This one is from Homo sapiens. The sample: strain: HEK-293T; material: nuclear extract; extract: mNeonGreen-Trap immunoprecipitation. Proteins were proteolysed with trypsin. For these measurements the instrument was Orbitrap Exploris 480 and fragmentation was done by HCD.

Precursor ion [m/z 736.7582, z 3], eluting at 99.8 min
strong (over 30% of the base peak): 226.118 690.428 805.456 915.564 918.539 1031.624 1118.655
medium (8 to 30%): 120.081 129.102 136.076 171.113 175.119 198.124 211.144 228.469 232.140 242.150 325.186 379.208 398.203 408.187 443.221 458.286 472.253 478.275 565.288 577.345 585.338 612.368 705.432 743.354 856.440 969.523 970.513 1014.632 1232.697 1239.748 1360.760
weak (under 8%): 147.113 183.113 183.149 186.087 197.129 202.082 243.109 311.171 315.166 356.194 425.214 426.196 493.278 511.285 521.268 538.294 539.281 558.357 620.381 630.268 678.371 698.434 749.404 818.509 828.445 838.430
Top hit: DEKEQLIIPQVPLFNILAK (0.99)
Modifications: none | Elemental formula: C103H170N24O29 | Precursor error: -1.7 ppm | Source protein: Ubiquitin carboxyl-terminal hydrolase 39 (USP39, Q53GS9) | Residues: 403-421 | Taxon: Homo sapiens | Observed mass: 2207.253 Da | Order taken from the database: D1-K3, E4-Q5, P9-Q10, N15-A18
Peak assignments:
ion	m/z
F immonium	120.081
y1-H2O	129.102
y1	147.113
int. PQV	325.186
y8++	458.286
int. PLFN	472.253
y5	558.357
int. PLFNI	585.338
y11++	620.381
b5	630.268
y6	705.432
b6	743.354
y7	818.509
a7	828.445
b7-H2O	838.430
b7	856.440
y8	915.564
y16++	918.539
b8	969.523
y9	1014.632
y11	1239.748